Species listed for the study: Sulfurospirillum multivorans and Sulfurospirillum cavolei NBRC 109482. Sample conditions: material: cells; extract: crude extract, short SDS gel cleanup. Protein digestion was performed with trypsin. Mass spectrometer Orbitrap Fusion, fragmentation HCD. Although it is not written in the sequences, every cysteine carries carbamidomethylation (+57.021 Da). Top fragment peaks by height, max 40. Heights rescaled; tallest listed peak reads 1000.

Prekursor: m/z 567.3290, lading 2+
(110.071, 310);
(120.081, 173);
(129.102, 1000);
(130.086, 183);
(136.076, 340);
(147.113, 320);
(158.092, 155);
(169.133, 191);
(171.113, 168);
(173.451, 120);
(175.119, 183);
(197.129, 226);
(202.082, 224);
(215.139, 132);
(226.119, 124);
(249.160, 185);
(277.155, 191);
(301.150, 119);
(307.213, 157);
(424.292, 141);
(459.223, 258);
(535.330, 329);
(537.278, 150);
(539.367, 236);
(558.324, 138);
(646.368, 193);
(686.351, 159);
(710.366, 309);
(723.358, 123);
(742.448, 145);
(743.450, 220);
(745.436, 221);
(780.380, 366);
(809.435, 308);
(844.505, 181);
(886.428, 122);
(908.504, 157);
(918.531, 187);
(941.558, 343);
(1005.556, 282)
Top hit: KPVVFVAAM[Oxidation]R
Match confidence: 99%
Lower-ranked matches: -
Formula: C52H88N14O12S
Calculated monoisotopic mass: 1132.6427 Da
Precursor error: +0.7 ppm
Share of listed intensity explained: 36%
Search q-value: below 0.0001
Precursor neutral mass: 1132.643 Da
Stretches of unproven order: F5-M9
What each peak is:
* 175.119 = y1
* 710.366 = y6
* 809.435 = y7
* 908.504 = y8
* 1005.556 = y9
* 424.292 = b4
* 158.092 = y1-NH3
* 646.368 = y6-CH4SO
* 745.436 = y7-CH4SO
* 844.505 = y8-CH4SO
* 941.558 = y9-CH4SO
* 307.213 = b3-H2O
* 535.330 = precursor-CH4SO++
* 558.324 = precursor-H2O++
* 120.081 = imm(F)